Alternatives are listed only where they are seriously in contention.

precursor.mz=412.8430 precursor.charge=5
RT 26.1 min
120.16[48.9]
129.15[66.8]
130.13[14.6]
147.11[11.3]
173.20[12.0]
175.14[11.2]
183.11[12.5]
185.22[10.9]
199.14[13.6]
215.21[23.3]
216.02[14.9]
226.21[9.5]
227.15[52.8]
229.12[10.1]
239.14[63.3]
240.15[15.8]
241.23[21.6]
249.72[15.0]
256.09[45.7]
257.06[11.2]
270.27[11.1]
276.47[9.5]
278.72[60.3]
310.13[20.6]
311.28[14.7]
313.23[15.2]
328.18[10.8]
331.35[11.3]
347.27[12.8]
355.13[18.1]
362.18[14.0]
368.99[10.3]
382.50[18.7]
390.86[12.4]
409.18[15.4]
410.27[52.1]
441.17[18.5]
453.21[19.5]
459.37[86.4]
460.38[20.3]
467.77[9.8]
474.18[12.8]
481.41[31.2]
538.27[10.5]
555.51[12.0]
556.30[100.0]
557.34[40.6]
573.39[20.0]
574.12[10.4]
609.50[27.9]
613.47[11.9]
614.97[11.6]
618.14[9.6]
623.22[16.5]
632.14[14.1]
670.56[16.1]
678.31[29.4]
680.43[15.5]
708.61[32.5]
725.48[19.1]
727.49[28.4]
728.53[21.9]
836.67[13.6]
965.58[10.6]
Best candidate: VRPGAQVKPETVELPPSKK (99%)
PTMs: none | Elemental formula: C92H158N26O27 | Monoisotopic mass: 2059.1790 Da | Matched intensity: 45% | Neutral mass: 2059.179 Da | Order taken from the database: V1-R2, P3-G4, P9-V12, E13-L14, S17-K18
Peak assignments: y5 556.30; y4 459.37; b2-NH3 239.14; y5++ 278.72; b4 410.27; b2 256.09; y5 isotope 557.34; b7 708.61; b5 481.41; b6 609.50; b5++ 241.23; y4 isotope 460.38; b10+++ or b7++ 355.13; b12++ 632.14; y3 362.18; b8 836.67; y1 147.11

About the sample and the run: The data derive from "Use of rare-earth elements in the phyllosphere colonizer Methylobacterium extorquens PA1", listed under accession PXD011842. Organism(s): Methylorubrum extorquens PA1. Proteins were digested with trypsin. Acquired on Orbitrap Fusion with HCD. MS2 resolution: low (0.5 m/z tolerance).